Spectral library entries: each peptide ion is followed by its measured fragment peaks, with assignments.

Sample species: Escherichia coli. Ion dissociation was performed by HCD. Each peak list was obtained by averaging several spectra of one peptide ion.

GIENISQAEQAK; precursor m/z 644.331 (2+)
101.071 6 Q immonium
102.055 13 E immonium
110.072 5
129.102 14 y(1)-H2O
130.087 7 y(1)-NH3
136.076 5
143.118 100 a(2)
147.113 13 y(1)
171.113 42 b(2)
175.119 11
181.061 4
183.113 4
198.087 3 SQ-H2O internal
199.071 4
200.103 4 QA internal
200.140 12 y(2)-H2O
201.087 6 AE internal
201.124 4 y(2)-NH3
211.181 7
216.098 15 SQ internal
218.150 13 y(2)
223.108 3
226.082 17 EN-H2O internal
228.135 7 NI internal
239.176 4
240.098 3 EQ-H2O internal
243.134 3 IE internal
244.093 25 EN internal
258.109 4 EQ internal
287.135 7 SQA internal
294.145 6
300.155 8 b(3)
311.135 3
311.172 7
328.198 10 y(3)-H2O
329.182 13 y(3)-NH3
339.167 6
346.209 13 y(3)
351.166 4
369.177 8
397.172 7 b(4)-NH3
414.198 9 b(4)
416.178 6 SQAE internal
457.242 6 y(4)-H2O
475.252 13 y(4)
482.262 9
499.288 4 a(5)
510.258 5 b(5)-NH3
527.283 6 b(5)
544.237 3
546.289 24 y(5)
615.274 4
627.347 8
656.337 3 y(6)-H2O
657.321 8 y(6)-NH3
674.347 12 y(6)
743.370 3 y(7)-H2O
744.355 4 y(7)-NH3
761.379 85 y(7)
874.465 15 y(8)
971.481 4 y(9)-NH3
988.507 17 y(9)
1100.525 5 y(10)-NH3
1117.550 11 y(10)
Estimated probability: 99%

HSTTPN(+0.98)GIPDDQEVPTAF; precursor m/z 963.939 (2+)
147.113 9
166.087 9 y(1)
171.113 21
173.092 11
175.119 7
181.097 30
185.128 4
225.098 5 b(2)
228.134 4
231.097 12
237.123 12 y(2)
252.134 33 PTA-H2O internal
260.197 11
270.145 23 PTA internal
313.187 10
328.114 5 PDD internal
328.187 4
338.171 8 y(3)
362.171 8
373.281 31
378.166 5
409.182 5 b(4)-H2O
417.214 7 y(4)-H2O
427.192 12 b(4)
435.224 100 y(4)
445.199 5
456.173 9 PDDQ internal
472.349 18
475.183 6
475.256 5
493.193 29
534.292 5 y(5)
540.268 4
558.284 4
564.266 16
574.251 20
585.215 19 PDDQE internal
587.376 5
592.261 52
606.277 6
639.273 13 b(6)
656.290 4
660.326 4
677.352 8
685.286 5
687.334 16
696.296 5 b(7)
697.298 8 b(13)++
705.346 33
734.446 11
781.384 7 a(8)
791.367 7
800.422 5
809.379 46 b(8)
818.432 8
967.404 4
1021.463 5 b(10)
1067.476 4
1082.519 7
1136.487 7 b(11)
1393.590 15 b(13)
1464.663 11 a(14)
1474.646 8 b(14)-H2O
1492.657 48 b(14)
Estimated probability: 99%

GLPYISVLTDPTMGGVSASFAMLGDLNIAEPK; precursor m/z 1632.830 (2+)
233.129 35 PY-CO internal
244.166 41 y(2)
261.124 59 PY internal
268.166 12 b(3)
278.151 12
339.204 13
344.183 10
346.214 19
355.198 15 y(3)-H2O
375.211 12
403.235 11 a(4)
429.215 11
431.230 28 b(4)
443.230 18
444.244 21 y(4)
452.288 10
461.241 16 PYIS internal
516.320 18 a(5)
542.298 19
544.315 30 b(5)
560.309 13 PYISV internal
582.292 11
583.320 15
599.321 15
631.347 11 b(6)
671.373 13 y(6)
702.420 10 a(7)
712.404 22 b(7)-H2O
730.412 19 b(7)
784.457 24 y(7)
815.506 9 a(8)
827.428 13
843.494 13 b(8)
871.456 9
926.505 29
956.508 31 y(9)
1059.566 10 b(10)
1069.585 17 y(10)
1200.625 16 y(11)
1271.664 14 y(12)
1419.727 10
1505.760 16 y(14)
1506.766 18 y(14) iso1
1576.790 11 y(15)
1663.832 24 y(16)
1664.839 28 y(16) iso1
1819.926 11 y(18)
1876.948 23 y(19)
1877.944 30 y(19) iso1
2206.109 58 y(22)
2207.086 100 y(22) iso1
2321.132 12 y(23)
2322.113 20 y(23) iso1
2422.172 15 y(24)
2423.155 26 y(24) iso1
2536.253 22
2722.342 11
Estimated probability: 99%

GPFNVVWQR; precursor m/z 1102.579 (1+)
97.364 21
97.370 24
113.271 8
118.491 9
119.438 9
122.501 22
122.510 70
128.799 9
137.658 10
155.080 11 b(2)
159.092 10 W immonium
175.119 100 y(1)
186.090 10
286.153 19 VW internal
350.896 10
359.168 11 PFN internal
470.242 20
472.234 24
487.268 11 a(5)
498.236 46 b(5)-NH3
515.265 18 b(5)
569.305 18
597.307 42 b(6)-NH3
614.331 15 b(6)
800.409 14 b(7)
1084.573 23 precursor-H2O
1085.544 21 precursor-NH3
Estimated probability: 99%

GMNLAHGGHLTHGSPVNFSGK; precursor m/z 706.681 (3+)
147.113 70 y(1)
155.081 17
161.074 39 a(2)
171.112 20
175.119 44
184.042 20
186.123 20 y(2)-H2O
189.069 38 b(2)
197.128 17 PV internal
200.139 27 NL-CO internal
204.134 60 y(2)
209.103 20 AH internal
228.134 25 NL internal
235.119 19
249.159 23
260.196 34
261.126 21
291.166 62 y(3)
301.129 19
303.112 94 b(3)
303.214 65
311.171 24 PVN internal
330.058 21
331.234 22
358.106 18
376.116 65
395.148 33
410.025 24
416.195 26 b(4)
428.036 55
430.230 23
438.201 18 b(9)++
438.234 30 y(4)
447.154 95
474.263 22
494.307 23
508.002 73
515.259 33 y(10)++
544.210 35
544.604 21
552.278 37 y(5)
572.719 19
624.289 19 b(6)
630.300 35
635.308 69
639.795 24
747.875 38 y(15)++
748.395 82 y(7)
754.364 25
804.899 29
805.398 60
807.400 22 y(16)-H2O++
816.404 55 y(16)++
835.431 21 y(8)
840.904 23 b(17)++
841.404 28 b(17)++ iso1
851.924 51 y(17)++
858.451 21
875.389 28 b(9)
892.450 100 y(9)
980.467 25
988.478 24 b(10)
1029.509 40 y(10)
1071.511 21 b(11)-H2O
Estimated probability: 99%